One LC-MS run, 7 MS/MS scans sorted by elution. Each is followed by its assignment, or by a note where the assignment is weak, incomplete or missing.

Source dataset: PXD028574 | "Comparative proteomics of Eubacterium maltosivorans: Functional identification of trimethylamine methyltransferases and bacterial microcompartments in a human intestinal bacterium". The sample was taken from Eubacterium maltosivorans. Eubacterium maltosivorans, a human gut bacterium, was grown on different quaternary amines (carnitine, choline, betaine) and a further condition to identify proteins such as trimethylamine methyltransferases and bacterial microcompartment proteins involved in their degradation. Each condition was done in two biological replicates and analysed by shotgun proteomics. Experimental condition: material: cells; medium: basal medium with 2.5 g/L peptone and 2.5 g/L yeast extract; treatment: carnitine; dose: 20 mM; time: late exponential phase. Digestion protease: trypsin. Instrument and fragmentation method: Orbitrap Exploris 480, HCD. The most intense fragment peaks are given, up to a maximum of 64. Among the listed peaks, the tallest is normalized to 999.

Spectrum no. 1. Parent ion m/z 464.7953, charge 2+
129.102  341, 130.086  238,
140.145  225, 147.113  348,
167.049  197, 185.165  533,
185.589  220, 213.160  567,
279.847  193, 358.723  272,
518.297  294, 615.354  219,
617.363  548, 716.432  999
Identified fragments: 147.113 -> y1; 518.297 -> y5; 617.363 -> y6; 716.432 -> y7; 358.723 -> y7^2; 213.160 -> b2; 129.102 -> y1-H2O; 130.086 -> y1-NH3; 185.165 -> a2
Candidates:
1. VLVVAKGDK (confident)
Organism: Eubacterium maltosivorans

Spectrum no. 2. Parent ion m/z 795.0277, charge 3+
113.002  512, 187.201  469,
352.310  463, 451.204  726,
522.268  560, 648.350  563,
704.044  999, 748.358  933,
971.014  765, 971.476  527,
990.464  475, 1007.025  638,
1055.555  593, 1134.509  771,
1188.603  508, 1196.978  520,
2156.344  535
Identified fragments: 522.268 -> y4; 748.358 -> y6; 1134.509 -> y10; 990.464 -> b12
Candidates:
1. QSSASGTGATAAASTGSQNPEFEAR (tentative)

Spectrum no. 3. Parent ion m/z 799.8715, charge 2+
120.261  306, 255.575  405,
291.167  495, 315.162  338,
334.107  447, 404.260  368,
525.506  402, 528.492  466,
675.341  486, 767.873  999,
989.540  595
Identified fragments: 291.167 -> y3; 989.540 -> y10; 334.107 -> b3; 767.873 -> parent-CH4SO^2
Candidates:
1. ADM(ox)FEAGDKVDISGK (tentative)

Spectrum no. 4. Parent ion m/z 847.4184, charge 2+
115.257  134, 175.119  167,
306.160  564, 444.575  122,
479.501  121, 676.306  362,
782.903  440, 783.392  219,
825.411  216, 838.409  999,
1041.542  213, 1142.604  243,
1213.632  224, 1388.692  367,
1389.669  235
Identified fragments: 175.119 -> y1; 306.160 -> y2; 676.306 -> y6; 782.903 -> y14^2; 1388.692 -> b13; 1041.542 -> y9-NH3; 1142.604 -> y10-NH3; 1213.632 -> y11-NH3; 838.409 -> parent-H2O^2
Candidates:
1. EGNYATLRLPSGEMR (fairly confident)
Organism: Eubacterium maltosivorans

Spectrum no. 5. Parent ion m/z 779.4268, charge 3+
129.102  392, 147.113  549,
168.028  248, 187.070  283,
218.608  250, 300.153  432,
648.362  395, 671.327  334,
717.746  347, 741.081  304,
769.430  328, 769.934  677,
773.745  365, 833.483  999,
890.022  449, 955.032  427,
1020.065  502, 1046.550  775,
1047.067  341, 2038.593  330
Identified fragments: 147.113 -> y1; 648.362 -> y11^2; 769.430 -> y13^2; 833.483 -> y14^2; 890.022 -> y15^2; 741.081 -> y19^3; 187.070 -> b2; 300.153 -> b3; 671.327 -> b6; 129.102 -> y1-H2O; 773.745 -> parent-NH3^3
Candidates:
1. DALEELKIEPVTRPELQEVK (fairly confident)
Organism: Eubacterium maltosivorans

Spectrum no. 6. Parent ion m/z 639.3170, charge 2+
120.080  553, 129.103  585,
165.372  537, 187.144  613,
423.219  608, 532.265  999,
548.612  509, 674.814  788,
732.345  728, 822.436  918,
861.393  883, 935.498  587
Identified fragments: 861.393 -> y8; 732.345 -> b7; 129.103 -> a2; 120.080 -> immonium F
Candidates:
1. VGLFEADGGAWR (tentative)

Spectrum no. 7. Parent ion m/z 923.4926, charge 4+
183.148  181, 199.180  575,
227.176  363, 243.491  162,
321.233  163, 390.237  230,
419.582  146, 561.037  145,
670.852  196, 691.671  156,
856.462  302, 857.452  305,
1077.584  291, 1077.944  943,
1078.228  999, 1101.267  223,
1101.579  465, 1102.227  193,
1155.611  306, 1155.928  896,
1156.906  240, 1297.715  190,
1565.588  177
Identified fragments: 856.462 -> y8; 1297.715 -> y12; 1077.584 -> y29^3; 1101.267 -> y30^3; 1155.611 -> y31^3; 227.176 -> b2; 390.237 -> b3; 199.180 -> a2
Candidates:
1. IIYAPEGTSLKEANNIIWDHKLNTLPIVAEDGR (tentative)